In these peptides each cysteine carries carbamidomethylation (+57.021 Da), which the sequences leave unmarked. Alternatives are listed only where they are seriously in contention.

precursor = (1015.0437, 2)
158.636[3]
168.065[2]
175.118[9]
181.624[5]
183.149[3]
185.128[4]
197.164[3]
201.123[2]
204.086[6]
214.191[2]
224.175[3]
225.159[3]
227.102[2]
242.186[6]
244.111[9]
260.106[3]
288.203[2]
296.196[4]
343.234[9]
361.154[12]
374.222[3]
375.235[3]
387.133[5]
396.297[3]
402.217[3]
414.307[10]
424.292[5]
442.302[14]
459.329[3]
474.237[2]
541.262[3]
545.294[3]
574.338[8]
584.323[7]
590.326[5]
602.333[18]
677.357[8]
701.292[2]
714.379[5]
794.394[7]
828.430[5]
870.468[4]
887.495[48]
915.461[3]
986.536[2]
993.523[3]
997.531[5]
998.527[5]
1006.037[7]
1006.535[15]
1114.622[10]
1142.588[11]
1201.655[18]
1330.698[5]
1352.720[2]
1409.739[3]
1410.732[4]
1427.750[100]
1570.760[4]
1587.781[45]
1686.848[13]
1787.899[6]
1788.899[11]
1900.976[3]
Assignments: 175.118: y1, 288.203: y2, 375.235: y3, 590.326: y5, 677.357: y6, 887.495: y8, 1114.622: y10, 1201.655: y11, 1330.698: y12, 1427.750: y13, 714.379: y13++, 1587.781: y14, 794.394: y14++, 1686.848: y15, 1787.899: y16, 1900.976: y17, 242.186: b2, 343.234: b3, 442.302: b4, 602.333: b5, 828.430: b7, 915.461: b8, 1142.588: b10, 1352.720: b12, 870.468: y8-NH3, 998.527: y9-NH3, 1409.739: y13-H2O, 1410.732: y13-NH3, 1570.760: y14-NH3, 224.175: b2-H2O, 225.159: b2-NH3, 424.292: b4-H2O, 584.323: b5-H2O, 214.191: a2, 414.307: a4, 574.338: a5, 1006.037: p-H2O++, 1006.535: p-NH3++, 201.123: internal-TV, 227.102: internal-PE, 260.106: internal-VC, 361.154: internal-TVC, 387.133: internal-CPE, 474.237: internal-LTVC, 541.262: internal-PESVQ, 1788.899: y16 13C
Candidate: KLTVCPESVQPLSSQSLR (99%)
Molecular formula: C86H149N25O29S
Calculated mass: 2028.0674 Da
Error: +2.7 ppm
Share of listed intensity explained: 88%
Cleavages seen: 14 of 17
Residues the ladder does not order: V9-Q10, P11-L12, S14-Q15

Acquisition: Taxonomy: Cricetulus griseus. A non-antibody-producing CHO-K1GS cell line was grown in shake flasks to compare the proteome of exponential and stationary growth phases. Cells were harvested at 96 h (exponential, n = 4 flasks) and at 168 h (stationary, n = 4 flasks) after seeding. Experimental condition: strain: CHO-K1GS (non-antibody producing); material: cell pellet; medium: CD FortiCHO with 4 mM L-glutamine; treatment: cycloheximide before harvest; dose: 100 µg/ml for 5 min; time: 96 h (exponential phase). Protease for the digest: trypsin. Recorded with HCD fragmentation (instrument: Orbitrap Eclipse).